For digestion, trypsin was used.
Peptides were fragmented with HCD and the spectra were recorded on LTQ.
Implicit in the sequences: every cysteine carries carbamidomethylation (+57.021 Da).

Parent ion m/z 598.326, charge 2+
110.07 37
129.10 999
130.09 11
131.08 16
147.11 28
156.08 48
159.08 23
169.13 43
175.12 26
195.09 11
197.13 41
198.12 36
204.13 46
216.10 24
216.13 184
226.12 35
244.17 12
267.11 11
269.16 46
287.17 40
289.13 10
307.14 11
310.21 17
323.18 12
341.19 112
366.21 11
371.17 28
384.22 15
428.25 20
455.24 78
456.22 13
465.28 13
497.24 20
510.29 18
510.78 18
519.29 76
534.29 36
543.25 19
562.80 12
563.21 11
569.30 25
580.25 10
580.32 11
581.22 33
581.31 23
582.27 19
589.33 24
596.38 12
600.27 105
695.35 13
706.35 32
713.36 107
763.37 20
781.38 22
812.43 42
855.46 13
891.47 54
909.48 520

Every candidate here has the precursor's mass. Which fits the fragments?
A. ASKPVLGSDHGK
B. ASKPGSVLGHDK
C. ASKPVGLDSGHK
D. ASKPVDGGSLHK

(A)

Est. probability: 0.99
Interpreted peaks: 110.07 (imm(H)), 129.10 (y1-H2O), 130.09 (y1-NH3), 131.08 (a2), 147.11 (y1), 159.08 (b2), 169.13 (internal PV-CO), 195.09 (internal HG), 197.13 (internal PV), 198.12 (internal SK-H2O), 204.13 (y2), 216.13 (internal SK), 269.16 (b3-H2O), 287.17 (b3), 310.21 (internal PVL), 341.19 (y3), 366.21 (b4-H2O), 384.22 (b4), 455.24 (y9^2), 456.22 (y4), 465.28 (b5-H2O), 519.29 (y10^2), 543.25 (y5), 562.80 (y11^2), 582.27 (y6-H2O), 596.38 (b6), 600.27 (y6), 713.36 (y7), 812.43 (y8), 855.46 (b9), 891.47 (y9-H2O), 909.48 (y9)